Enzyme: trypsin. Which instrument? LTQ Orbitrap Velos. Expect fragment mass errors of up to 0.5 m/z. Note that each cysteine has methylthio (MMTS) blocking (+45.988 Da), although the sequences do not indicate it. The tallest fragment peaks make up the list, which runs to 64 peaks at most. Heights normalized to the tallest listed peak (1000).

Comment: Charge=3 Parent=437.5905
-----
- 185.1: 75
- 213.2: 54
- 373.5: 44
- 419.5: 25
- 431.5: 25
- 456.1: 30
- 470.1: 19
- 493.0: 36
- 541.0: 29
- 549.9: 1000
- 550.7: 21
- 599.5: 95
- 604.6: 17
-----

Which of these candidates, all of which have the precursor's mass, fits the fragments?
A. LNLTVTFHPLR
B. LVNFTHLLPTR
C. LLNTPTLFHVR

Answer: B
Ion types: b and y; matched: 2 for A, 7 for B and 1 for C.

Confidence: 99%
Fragment ions: 185.1 = a2, 213.2 = b2, 373.5 = y3, 419.5 = y7^2+, 493.0 = y8^2+, 541.0 = y9-H2O^2+, 549.9 = y9^2+, 599.5 = y5 or y10^2+